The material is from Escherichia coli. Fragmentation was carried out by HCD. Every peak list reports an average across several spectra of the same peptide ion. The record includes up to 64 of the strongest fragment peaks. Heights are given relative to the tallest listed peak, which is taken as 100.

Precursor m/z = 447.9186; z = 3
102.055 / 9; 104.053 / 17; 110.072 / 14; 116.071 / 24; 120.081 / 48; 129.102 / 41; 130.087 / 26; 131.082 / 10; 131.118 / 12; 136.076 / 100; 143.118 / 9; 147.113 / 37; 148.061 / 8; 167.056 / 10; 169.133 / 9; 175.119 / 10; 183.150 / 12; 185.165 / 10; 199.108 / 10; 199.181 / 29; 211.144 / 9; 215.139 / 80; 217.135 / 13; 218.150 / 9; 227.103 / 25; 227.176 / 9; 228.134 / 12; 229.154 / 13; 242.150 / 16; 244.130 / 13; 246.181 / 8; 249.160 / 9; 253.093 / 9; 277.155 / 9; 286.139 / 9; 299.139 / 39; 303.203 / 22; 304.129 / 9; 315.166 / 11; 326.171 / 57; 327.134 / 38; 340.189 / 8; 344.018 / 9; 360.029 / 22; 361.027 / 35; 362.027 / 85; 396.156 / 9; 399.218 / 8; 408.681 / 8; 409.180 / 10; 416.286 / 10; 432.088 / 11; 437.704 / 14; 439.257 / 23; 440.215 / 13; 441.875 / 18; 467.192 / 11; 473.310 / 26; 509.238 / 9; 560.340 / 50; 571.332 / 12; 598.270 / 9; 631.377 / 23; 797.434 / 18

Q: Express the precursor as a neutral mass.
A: First m/z − 1.00728, then × 3: 1340.734 Da.

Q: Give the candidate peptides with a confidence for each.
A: YYLISAASGLGVK [confident, 99%]

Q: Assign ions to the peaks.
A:
ion	m/z
imm. Y	136.076
y6	560.340
y1-H2O	129.102
a2	299.139
b2	327.134
y1	147.113
y1-NH3	130.087
y5	473.310
y7	631.377
y3	303.203
y2-NH3	229.154
b3	440.215
internal GLG	228.134
internal SGLG	315.166
y4	416.286
y2	246.181